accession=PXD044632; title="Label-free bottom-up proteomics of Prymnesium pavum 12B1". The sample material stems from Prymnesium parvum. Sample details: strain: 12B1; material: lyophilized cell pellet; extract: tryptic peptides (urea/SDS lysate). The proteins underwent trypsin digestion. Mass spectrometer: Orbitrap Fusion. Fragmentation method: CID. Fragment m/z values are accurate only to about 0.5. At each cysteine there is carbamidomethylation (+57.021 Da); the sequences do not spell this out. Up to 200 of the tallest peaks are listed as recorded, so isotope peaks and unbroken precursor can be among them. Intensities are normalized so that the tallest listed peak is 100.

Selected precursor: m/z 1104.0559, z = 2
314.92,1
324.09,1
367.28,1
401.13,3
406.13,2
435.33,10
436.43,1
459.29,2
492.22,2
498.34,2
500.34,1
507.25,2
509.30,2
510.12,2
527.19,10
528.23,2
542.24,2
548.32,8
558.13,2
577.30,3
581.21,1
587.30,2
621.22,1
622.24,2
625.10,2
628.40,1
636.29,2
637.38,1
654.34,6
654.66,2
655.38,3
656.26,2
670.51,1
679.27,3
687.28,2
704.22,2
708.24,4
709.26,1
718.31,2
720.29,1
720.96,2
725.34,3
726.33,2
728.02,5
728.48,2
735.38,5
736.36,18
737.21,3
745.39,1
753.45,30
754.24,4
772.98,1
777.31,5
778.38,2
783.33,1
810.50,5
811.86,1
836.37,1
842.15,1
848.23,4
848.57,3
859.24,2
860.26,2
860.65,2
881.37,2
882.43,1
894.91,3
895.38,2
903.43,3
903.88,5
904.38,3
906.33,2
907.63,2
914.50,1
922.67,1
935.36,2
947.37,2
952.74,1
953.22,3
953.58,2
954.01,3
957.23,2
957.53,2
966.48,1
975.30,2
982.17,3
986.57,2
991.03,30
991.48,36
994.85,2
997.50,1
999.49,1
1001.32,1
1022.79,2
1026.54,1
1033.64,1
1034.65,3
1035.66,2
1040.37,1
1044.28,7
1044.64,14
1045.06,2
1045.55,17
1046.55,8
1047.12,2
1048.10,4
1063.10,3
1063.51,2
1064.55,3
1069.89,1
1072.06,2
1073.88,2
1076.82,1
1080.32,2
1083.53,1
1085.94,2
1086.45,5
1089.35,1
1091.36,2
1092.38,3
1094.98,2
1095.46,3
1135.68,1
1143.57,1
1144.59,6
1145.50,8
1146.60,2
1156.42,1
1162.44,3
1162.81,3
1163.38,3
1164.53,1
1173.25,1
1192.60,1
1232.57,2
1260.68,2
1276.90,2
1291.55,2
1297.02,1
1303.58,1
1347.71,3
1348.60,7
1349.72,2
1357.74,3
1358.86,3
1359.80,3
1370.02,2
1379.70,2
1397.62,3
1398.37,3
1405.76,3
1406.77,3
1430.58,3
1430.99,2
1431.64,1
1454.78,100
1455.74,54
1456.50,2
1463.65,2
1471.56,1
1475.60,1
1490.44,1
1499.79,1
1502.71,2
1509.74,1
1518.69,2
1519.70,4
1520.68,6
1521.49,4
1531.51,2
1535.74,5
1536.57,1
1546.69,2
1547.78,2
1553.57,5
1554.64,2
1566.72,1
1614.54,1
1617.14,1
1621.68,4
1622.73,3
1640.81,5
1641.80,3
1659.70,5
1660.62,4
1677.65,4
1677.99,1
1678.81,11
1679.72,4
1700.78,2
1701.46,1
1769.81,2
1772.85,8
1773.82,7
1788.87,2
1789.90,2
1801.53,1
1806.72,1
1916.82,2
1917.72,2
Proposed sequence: LLPNEGEPPPEWATQLPYR
Confidence: 99%
Modified residues: none
Chemical formula: C102H151N25O30
Theoretical neutral mass: 2206.1059 Da
Mass error: -3.9 ppm
Intensity explained: 42%
Cleavages seen: 11 of 18
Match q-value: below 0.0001
Source protein: DUF4336 domain-containing protein (AB1Y20_022157, A0AB34JFI4)
Position in protein: 213-231
Organism: Prymnesium parvum
Precursor neutral mass: 2206.097 Da
Residues whose order the peaks leave open: P3-N4, G6-E7, T14-Q15, P17-R19
Annotated peaks: 435.33 y3; 436.43 y3 isotope; 548.32 y4; 725.34 a7; 735.38 b7-H2O; 736.36 b7-NH3; 737.21 b7-NH3 isotope; 753.45 b7; 777.31 y6; 778.38 y6 isotope; 848.57 y7; 991.48 y17(2+); 1034.65 y8; 1035.66 y8 isotope; 1044.64 b10; 1357.74 y11; 1358.86 y11 isotope; 1430.58 b13; 1454.78 y12; 1455.74 y12 isotope; 1640.81 y14; 1659.70 b15; 1660.62 b15 isotope; 1769.81 y15; 1772.85 b16; 1773.82 b16 isotope